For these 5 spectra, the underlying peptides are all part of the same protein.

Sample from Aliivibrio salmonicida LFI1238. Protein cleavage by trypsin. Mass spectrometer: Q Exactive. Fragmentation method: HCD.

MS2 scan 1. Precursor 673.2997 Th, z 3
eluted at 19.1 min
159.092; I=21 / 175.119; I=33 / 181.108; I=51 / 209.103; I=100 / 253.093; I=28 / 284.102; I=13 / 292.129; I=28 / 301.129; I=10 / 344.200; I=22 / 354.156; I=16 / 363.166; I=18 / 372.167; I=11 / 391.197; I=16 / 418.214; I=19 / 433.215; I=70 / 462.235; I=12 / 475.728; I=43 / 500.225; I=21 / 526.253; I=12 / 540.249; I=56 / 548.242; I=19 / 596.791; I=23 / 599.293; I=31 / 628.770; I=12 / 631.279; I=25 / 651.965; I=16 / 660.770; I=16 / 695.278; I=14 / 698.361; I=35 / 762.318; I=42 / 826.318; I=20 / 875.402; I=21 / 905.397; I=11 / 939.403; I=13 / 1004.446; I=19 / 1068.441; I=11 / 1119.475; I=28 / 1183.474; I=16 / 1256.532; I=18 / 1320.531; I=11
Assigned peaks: 175.119 is y1; 433.215 is y4; 548.242 is y5; 695.278 is y6; 826.318 is y7; 939.403 is y8; 1068.441 is y9; 1183.474 is y10; 1320.531 is y11; 660.770 is y11²⁺; 905.397 is y15²⁺; 209.103 is b2; 372.167 is b3; 500.225 is b4; 599.293 is b5; 698.361 is b6; 418.214 is b7²⁺; 475.728 is b8²⁺; 540.249 is b9²⁺; 596.791 is b10²⁺; 631.279 is y6-CH4SO; 762.318 is y7-CH4SO; 875.402 is y8-CH4SO; 1004.446 is y9-CH4SO; 1119.475 is y10-CH4SO; 1256.532 is y11-CH4SO; 628.770 is y11-CH4SO²⁺; 354.156 is b3-H2O; 181.108 is a2; 651.965 is prec-CH4SO³⁺; 253.093 is internal-HD; 292.129 is internal-YQ; 363.166 is internal-AYQ; 391.197 is internal-YQV; 462.235 is internal-AYQV
Candidates: {"HAYQVVHDELMM(ox)DGNSR": 0.95}

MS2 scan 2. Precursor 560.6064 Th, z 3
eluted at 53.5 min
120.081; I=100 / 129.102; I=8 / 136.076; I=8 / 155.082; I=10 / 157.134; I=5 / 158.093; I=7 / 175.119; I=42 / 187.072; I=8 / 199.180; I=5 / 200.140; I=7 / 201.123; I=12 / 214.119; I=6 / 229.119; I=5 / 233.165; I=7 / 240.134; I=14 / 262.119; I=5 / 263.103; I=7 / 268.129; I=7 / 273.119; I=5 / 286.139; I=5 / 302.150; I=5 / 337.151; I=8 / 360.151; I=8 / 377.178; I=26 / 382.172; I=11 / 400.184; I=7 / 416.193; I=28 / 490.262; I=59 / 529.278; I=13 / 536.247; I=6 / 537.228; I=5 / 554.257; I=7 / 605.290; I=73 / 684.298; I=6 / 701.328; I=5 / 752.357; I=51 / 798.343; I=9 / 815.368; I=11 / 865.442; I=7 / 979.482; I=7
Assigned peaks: 175.119 is y1; 377.178 is y3; 490.262 is y4; 605.290 is y5; 752.357 is y6; 865.442 is y7; 979.482 is y8; 187.072 is b2; 286.139 is b3; 400.184 is b4; 554.257 is b6; 701.328 is b7; 815.368 is b8; 158.093 is y1-NH3; 273.119 is y2-NH3; 360.151 is y3-NH3; 268.129 is b3-H2O; 382.172 is b4-H2O; 536.247 is b6-H2O; 537.228 is b6-NH3; 684.298 is b7-NH3; 798.343 is b8-NH3; 155.082 is internal-PG; 201.123 is internal-LS; 214.119 is internal-VN; 229.119 is internal-DL; 262.119 is internal-FN; 263.103 is internal-FD; 302.150 is internal-PGF; 416.193 is internal-NPGF; 529.278 is internal-PGFNL; 120.081 is F immonium
Candidates: {"EGVNPGFNLFDLSDR": 0.99}

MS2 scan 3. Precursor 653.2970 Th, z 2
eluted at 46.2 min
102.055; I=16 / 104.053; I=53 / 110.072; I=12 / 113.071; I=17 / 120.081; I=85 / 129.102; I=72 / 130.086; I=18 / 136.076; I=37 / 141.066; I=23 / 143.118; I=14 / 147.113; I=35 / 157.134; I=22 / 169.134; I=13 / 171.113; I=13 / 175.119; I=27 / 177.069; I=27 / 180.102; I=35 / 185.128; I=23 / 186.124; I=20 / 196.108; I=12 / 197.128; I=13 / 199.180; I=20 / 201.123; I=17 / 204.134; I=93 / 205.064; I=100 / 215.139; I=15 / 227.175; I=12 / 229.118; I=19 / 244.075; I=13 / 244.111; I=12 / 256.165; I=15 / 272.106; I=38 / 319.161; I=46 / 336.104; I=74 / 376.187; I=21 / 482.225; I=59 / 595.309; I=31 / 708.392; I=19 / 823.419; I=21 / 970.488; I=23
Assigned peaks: 147.113 is y1; 204.134 is y2; 319.161 is y3; 482.225 is y4; 595.309 is y5; 708.392 is y6; 823.419 is y7; 970.488 is y8; 205.064 is b2; 336.104 is b3; 129.102 is y1-H2O; 130.086 is y1-NH3; 186.124 is y2-H2O; 141.066 is b2-CH4SO; 272.106 is b3-CH4SO; 177.069 is a2; 199.180 is internal-II-CO; 201.123 is internal-DI-CO; 227.175 is internal-II; 229.118 is internal-DI; 376.187 is internal-FDI; 104.053 is M immonium; 120.081 is F immonium; 136.076 is Y immonium
Candidates: {"M(ox)GMFDIIYDGK": 0.95}

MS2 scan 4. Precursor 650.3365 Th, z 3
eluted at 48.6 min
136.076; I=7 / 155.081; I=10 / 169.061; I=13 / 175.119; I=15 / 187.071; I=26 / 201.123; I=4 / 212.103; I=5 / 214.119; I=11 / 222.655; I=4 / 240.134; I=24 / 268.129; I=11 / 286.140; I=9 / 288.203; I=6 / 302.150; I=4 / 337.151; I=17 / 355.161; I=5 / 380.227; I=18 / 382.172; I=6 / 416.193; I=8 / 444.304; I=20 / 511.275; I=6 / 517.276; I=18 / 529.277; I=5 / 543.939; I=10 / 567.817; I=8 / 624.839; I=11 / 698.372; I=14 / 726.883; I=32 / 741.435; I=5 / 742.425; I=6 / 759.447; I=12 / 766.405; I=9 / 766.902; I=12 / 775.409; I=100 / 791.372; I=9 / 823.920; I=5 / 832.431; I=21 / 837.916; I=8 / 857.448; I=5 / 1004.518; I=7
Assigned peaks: 175.119 is y1; 288.203 is y2; 444.304 is y3; 222.655 is y3²⁺; 759.447 is y6; 380.227 is y6²⁺; 511.275 is y8²⁺; 567.817 is y9²⁺; 624.839 is y10²⁺; 698.372 is y11²⁺; 726.883 is y12²⁺; 775.409 is y13²⁺; 832.431 is y14²⁺; 187.071 is b2; 286.140 is b3; 741.435 is y6-H2O; 742.425 is y6-NH3; 857.448 is y7-NH3; 1004.518 is y8-NH3; 766.405 is y13-H2O²⁺; 766.902 is y13-NH3²⁺; 823.920 is y14-NH3²⁺; 169.061 is b2-H2O; 268.129 is b3-H2O; 382.172 is b4-H2O; 155.081 is internal-PG; 201.123 is internal-LS; 212.103 is internal-NP; 214.119 is internal-VN; 302.150 is internal-PGF; 416.193 is internal-NPGF; 529.277 is internal-PGFNL
Candidates: {"EGVNPGFNLFDLSDRIR": 0.99}

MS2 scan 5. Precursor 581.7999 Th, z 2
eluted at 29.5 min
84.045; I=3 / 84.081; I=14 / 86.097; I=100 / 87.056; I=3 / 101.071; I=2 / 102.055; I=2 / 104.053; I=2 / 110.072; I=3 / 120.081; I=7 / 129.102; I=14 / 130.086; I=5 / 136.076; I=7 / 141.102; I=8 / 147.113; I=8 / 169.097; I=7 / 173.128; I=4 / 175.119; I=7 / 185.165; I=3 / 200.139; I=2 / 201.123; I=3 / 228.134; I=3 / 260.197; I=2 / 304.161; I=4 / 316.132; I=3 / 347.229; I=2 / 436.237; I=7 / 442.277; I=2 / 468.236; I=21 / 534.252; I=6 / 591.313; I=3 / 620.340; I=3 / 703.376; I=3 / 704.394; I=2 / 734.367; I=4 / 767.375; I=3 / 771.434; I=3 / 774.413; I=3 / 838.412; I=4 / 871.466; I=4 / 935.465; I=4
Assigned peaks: 147.113 is y1; 260.197 is y2; 347.229 is y3; 620.340 is y5; 767.375 is y6; 838.412 is y7; 935.465 is y8; 468.236 is y8²⁺; 228.134 is b3; 129.102 is y1-H2O; 130.086 is y1-NH3; 703.376 is y6-CH4SO; 774.413 is y7-CH4SO; 871.466 is y8-CH4SO; 436.237 is y8-CH4SO²⁺; 87.056 is a2; 200.139 is a3; 141.102 is internal-PA-CO; 169.097 is internal-PA; 173.128 is internal-SL-CO; 201.123 is internal-SL; 316.132 is internal-PAM(ox); 84.081 is K-NH3 immonium; 86.097 is L/I immonium; 104.053 is M immonium
Candidates: {"GGIPAM(ox)SWSLK": 0.99}

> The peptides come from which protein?
Glutamate decarboxylase (gadB, B6EJL8).

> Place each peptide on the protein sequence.
HAYQVVHDELMMDGNSR (41-57), MGMFDIIYDGK (358-368), GGIPAMSWSLK (369-379), EGVNPGFNLFDLSDR (380-394), EGVNPGFNLFDLSDRIR (380-396).

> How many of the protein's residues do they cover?
Sequence coverage: 56/464 residues, 12%.